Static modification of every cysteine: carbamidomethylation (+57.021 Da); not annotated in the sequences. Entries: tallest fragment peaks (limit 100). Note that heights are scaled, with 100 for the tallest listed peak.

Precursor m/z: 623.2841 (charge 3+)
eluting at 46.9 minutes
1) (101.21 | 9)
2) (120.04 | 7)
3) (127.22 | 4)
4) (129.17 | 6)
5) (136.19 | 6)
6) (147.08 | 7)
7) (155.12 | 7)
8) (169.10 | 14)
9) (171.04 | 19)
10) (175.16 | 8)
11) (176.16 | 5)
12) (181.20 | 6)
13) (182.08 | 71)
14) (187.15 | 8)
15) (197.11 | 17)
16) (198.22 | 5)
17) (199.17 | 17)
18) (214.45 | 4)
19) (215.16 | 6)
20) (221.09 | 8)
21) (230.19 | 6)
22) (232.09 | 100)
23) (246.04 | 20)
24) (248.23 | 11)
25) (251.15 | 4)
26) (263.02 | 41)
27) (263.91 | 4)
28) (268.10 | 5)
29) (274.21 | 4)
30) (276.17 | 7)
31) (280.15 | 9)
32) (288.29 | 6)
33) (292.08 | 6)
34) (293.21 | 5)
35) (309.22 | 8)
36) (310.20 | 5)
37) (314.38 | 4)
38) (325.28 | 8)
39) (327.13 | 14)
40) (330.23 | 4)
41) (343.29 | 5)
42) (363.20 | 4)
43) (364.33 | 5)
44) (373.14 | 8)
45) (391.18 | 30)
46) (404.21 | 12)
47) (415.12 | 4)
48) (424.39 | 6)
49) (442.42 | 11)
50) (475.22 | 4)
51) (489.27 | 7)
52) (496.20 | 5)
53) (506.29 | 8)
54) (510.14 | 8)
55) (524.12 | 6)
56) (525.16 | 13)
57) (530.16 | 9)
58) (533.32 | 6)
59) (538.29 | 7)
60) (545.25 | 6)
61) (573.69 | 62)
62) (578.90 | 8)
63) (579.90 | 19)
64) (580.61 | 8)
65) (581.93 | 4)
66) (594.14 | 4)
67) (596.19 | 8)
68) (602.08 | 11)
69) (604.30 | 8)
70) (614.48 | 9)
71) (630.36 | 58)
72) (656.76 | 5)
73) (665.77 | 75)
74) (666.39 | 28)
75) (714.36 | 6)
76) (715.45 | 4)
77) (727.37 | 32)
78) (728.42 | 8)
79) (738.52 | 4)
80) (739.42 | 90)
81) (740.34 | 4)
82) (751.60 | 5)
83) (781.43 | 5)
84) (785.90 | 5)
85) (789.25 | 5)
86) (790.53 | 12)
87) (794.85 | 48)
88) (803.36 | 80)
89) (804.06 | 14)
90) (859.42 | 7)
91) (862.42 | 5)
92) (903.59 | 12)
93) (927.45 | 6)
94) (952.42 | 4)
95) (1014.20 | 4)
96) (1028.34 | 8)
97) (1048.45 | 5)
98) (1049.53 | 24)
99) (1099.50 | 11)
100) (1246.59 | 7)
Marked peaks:
120.04 immonium F
175.16 y(1)
215.16 y(2)-NH3
232.09 y(2)
246.04 b(2)-NH3
263.02 b(2)
363.20 a(3)
373.14 b(3)-H2O
391.18 b(3)
404.21 y(4)
442.42 y(8)^2
506.29 y(9)^2
533.32 y(5)
538.29 b(4)
579.90 y(10)^2
630.36 y(6)
665.77 y(12)^2
727.37 y(7)
728.42 y(7)+i
739.42 y(13)^2
803.36 y(14)^2
Candidates:
1. DM[Oxidation]QFATFQRPPEGDGR (very strong)
PTMs: oxidation on M2
Chemical formula: C79H118N24O27S
Share of listed intensity explained: 45%
Bonds covered: 12 of 15
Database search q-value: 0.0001
Precursor neutral mass: 1866.830 Da

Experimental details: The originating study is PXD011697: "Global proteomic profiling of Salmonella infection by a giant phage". Species: Salmonella phage SPN3US. Sample conditions: material: cells; medium: M9CA medium with glucose. Proteins were cut into peptides with trypsin. For these measurements the instrument was Orbitrap Fusion Lumos. Fragment m/z values are accurate only to about 0.5.